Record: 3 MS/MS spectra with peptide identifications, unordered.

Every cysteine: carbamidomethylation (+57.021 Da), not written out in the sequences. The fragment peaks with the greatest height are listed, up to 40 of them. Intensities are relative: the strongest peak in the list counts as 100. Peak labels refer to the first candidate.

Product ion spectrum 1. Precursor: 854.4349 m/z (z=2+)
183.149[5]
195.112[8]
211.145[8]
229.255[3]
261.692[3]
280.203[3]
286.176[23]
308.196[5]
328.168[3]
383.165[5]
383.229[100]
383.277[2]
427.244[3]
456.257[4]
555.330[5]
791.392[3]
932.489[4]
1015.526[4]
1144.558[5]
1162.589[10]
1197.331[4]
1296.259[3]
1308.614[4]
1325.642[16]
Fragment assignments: {"286.176": "y3", "383.229": "y4", "456.257": "b4", "555.330": "b5", "932.489": "b8", "1162.589": "b10", "1325.642": "b11", "1015.526": "b9-H2O", "1144.558": "b10-H2O", "1308.614": "b11-NH3", "183.149": "int(PL-CO)", "195.112": "int(PP)", "211.145": "int(PL)", "308.196": "int(PPL)", "328.168": "int(PMV)"}
Proposed sequence: KPMVVETFTEYPPLG
Assignment confidence: 90%
Peptide ends: one end was not made by the enzyme

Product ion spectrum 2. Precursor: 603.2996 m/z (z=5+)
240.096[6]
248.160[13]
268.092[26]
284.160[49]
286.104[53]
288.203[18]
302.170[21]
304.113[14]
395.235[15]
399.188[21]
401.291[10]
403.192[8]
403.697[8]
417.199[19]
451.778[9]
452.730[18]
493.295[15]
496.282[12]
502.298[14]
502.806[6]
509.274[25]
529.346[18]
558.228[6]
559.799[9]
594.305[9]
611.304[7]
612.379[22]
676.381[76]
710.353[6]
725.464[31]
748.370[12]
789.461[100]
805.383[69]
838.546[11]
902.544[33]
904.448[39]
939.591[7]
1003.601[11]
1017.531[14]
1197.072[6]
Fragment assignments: {"288.203": "y2", "401.291": "y3", "529.346": "y4", "676.381": "y5", "789.461": "y6", "395.235": "y6(2+)", "902.544": "y7", "451.778": "y7(2+)", "1003.601": "y8", "502.298": "y8(2+)", "612.379": "y5-CH4SO", "725.464": "y6-CH4SO", "838.546": "y7-CH4SO", "939.591": "y8-CH4SO", "493.295": "y8-H2O(2+)", "284.160": "int(STL-H2O)", "286.104": "int(DST-H2O)", "302.170": "int(STL)", "304.113": "int(DST)", "417.199": "int(DSTL)"}
Proposed sequence: DEAIAELDTLNEDSYKDSTLIM[Oxidation]QLLR
Assignment confidence: 90%
Peptide ends: one end was not made by the enzyme

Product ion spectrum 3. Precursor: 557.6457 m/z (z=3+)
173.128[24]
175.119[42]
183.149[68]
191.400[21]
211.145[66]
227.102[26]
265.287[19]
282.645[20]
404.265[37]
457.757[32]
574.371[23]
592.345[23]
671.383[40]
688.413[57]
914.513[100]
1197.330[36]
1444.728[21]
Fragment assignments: {"175.119": "y1", "404.265": "y3", "574.371": "y5", "688.413": "y6", "914.513": "y8", "457.757": "y8(2+)", "211.145": "b2", "671.383": "y6-NH3", "592.345": "b6-H2O", "183.149": "a2", "227.102": "int(PE)"}
Proposed sequence: PLVQATFPENAVTKR
Assignment confidence: 90%
Peptide ends: one end was not made by the enzyme

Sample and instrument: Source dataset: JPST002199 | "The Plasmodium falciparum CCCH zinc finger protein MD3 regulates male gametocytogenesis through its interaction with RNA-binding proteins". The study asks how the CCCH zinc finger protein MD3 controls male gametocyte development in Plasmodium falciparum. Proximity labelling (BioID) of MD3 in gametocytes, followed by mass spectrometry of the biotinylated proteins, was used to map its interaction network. Protein digestion was performed with trypsin. The spectra were recorded with HCD fragmentation.